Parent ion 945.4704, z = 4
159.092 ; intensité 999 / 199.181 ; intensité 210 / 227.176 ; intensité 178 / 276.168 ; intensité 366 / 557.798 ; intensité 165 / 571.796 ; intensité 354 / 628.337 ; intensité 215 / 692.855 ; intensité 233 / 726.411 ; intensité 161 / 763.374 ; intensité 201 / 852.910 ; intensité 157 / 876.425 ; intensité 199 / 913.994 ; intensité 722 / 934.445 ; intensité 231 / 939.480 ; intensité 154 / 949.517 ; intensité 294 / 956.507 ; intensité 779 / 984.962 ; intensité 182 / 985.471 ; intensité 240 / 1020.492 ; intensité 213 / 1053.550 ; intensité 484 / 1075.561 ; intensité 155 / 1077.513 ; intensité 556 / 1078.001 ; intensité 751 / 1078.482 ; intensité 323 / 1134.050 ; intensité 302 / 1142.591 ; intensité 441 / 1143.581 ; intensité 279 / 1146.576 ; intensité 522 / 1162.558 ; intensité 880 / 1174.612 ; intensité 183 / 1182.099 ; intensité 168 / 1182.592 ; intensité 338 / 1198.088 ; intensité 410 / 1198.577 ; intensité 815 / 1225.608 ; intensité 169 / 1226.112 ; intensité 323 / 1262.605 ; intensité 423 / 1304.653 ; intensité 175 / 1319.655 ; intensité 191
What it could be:
1) ANIKADITEWLEAGINATYSITDKNGIQENNDTR	0.90
Chemical formula: C161H256N46O59
Calculated mass: 3777.8446 Da
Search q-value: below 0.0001
Taxon: Cellulophaga lytica
Order not shown by the fragments: A1-N2, I3-I7, T8-E9, S20-D32, T33-R34
Assignments:
159.09 imm(W)
276.17 y2
571.80 b10 2+
628.34 b11 2+
692.86 b12 2+
726.41 b7
852.91 y15 2+
934.45 y16 2+
939.48 b9-NH3
956.51 b9
984.96 y17 2+
985.47 y17 2+ isotope
1020.49 y18 2+
1077.51 y19 2+
1134.05 y20 2+
1142.59 b10
1162.56 y21 2+
1198.09 y22 2+
1198.58 y32 3+
1262.61 y23 2+

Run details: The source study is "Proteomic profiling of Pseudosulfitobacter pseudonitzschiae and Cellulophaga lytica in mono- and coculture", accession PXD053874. The study covers Cellulophaga lytica and Pseudosulfitobacter pseudonitzschiae. Sample conditions: material: cells from agar colonies; medium: RMAR agar (1.2% agar). Digestion protease: trypsin. Spectra were acquired by HCD fragmentation; the instrument was Orbitrap Exploris 480.